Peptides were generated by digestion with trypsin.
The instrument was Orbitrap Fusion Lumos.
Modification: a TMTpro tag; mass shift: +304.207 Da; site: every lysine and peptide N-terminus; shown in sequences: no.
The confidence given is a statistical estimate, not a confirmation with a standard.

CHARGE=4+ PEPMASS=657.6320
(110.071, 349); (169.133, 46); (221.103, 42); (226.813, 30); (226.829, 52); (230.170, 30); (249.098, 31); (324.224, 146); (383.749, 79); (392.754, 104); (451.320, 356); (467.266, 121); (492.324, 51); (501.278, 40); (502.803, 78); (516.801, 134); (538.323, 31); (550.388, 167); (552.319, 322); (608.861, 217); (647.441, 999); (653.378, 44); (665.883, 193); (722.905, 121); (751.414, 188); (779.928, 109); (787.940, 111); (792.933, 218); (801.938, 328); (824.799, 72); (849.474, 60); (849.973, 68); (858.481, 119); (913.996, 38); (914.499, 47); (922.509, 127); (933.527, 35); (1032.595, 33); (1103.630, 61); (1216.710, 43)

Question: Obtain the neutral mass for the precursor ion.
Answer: Result 2626.499 Da; calc: (m/z − 1.00728) × 4.

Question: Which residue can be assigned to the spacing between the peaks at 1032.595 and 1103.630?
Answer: Gap of 71.035 observed, consistent with residue mass 71.037 for alanine (A).

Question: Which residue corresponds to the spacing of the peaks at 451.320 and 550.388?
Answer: A residue mass of 99.068, that of valine (V), matches the observed gap of 99.068.

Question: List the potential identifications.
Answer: RNMINVALNNGTLQHPVK
ID confidence: 99%

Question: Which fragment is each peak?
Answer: y1 = 451.320, y2 = 550.388, y3 = 647.441, y3^2+ = 324.224, y4^2+ = 392.754, b5 = 933.527, b5^2+ = 467.266, b6 = 1032.595, b6^2+ = 516.801, b7 = 1103.630, b7^2+ = 552.319, b8 = 1216.710, b8^2+ = 608.861, b9^2+ = 665.883, b10^2+ = 722.905, b11^2+ = 751.414, b12^2+ = 801.938, b13^2+ = 858.481, b14^2+ = 922.509, b12-H2O^2+ = 792.933, b13-H2O^2+ = 849.474, b13-NH3^2+ = 849.973, b14-NH3^2+ = 913.996, precursor-NH3^4+ = 653.378, imm. H = 110.071, b14-NH3^2+ 13C = 914.499

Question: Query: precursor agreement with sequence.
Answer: Since the calculated m/z is 657.6319, the error works out to +0.1 ppm.